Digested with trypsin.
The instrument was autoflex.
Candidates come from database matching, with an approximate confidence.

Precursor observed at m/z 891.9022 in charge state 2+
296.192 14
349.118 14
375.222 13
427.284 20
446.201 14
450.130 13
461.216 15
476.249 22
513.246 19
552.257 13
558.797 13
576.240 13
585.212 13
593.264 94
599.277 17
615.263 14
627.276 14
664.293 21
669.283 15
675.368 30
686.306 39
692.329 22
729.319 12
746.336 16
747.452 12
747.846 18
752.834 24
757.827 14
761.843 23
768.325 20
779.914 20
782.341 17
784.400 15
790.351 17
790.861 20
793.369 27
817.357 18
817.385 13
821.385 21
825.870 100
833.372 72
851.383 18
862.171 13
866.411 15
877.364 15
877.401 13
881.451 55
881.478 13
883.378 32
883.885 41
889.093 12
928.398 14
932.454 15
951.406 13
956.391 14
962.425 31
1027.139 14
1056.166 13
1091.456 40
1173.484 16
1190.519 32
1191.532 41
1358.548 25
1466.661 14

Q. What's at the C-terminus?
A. Asparagine, N.

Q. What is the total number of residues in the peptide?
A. The peptide has 15 residues.

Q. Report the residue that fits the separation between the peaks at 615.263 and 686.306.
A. Peak-to-peak difference 71.043; matches alanine (A), residue mass 71.037.

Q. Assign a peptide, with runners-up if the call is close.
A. DKNEQAFEEVFQNAN - high, 99%

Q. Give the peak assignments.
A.
825.870 b(14)++
593.264 y(5)
833.372 b(7)
883.885 precursor-NH3++ M+1
1191.532 b(10) M+1
1091.456 b(9)
686.306 b(6)
1190.519 b(10)
883.378 precursor-NH3++
962.425 b(8)
692.329 y(6)
821.385 y(7)
817.357 b(14)-NH3++
790.351 b(13)++
1173.484 b(10)-NH3
669.283 b(6)-NH3
446.201 y(4)
615.263 b(5)
576.240 y(5)-NH3

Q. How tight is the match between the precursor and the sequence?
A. Computed m/z 891.9001, giving +2.3 ppm error.

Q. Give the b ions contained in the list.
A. b5, b6, b7, b8, b9, b10, b13 and b14.

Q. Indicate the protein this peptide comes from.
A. Replication protein A 70 kDa DNA-binding subunit (RPA1, P27694), residues 552 to 566.